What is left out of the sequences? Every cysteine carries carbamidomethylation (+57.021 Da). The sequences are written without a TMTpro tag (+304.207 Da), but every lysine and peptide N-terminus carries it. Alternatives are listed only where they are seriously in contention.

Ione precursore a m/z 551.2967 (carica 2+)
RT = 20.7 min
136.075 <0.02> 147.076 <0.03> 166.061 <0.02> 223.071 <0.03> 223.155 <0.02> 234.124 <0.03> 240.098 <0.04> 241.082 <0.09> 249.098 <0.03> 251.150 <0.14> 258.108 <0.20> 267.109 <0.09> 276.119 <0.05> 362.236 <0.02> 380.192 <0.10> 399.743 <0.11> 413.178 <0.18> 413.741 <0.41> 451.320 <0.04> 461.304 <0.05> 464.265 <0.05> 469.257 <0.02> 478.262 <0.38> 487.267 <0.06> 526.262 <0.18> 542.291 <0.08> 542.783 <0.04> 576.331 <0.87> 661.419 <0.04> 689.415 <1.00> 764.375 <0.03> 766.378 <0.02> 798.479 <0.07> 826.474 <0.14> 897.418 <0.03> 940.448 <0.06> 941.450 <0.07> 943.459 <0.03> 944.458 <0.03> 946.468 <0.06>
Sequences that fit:
1) GVDLHEQ	secure, 99%
Intensity explained: 83%
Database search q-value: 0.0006
Precursor neutral mass: 1100.579 Da
Matched peaks:
| m/z | ion |
|---|---|
| 147.08 | y1 |
| 223.16 | internal LH-CO |
| 249.10 | internal HE-H2O |
| 251.15 | internal LH |
| 258.11 | y2-H2O |
| 267.11 | internal HE |
| 276.12 | y2 |
| 362.24 | b1 |
| 380.19 | internal LHE |
| 413.18 | y3 |
| 413.74 | b5^2+ |
| 461.30 | b2 |
| 469.26 | b6-H2O^2+ |
| 478.26 | b6^2+ |
| 526.26 | y4 |
| 542.29 | precursor-H2O^2+ |
| 542.78 | precursor-NH3^2+ |
| 576.33 | b3 |
| 661.42 | a4 |
| 689.42 | b4 |
| 798.48 | a5 |
| 826.47 | b5 |

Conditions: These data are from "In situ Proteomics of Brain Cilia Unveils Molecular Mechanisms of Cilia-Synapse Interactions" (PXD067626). The sample was taken from Mus musculus. The peptides come from proteins digested with trypsin. The technique used to fragment the peptides was HCD.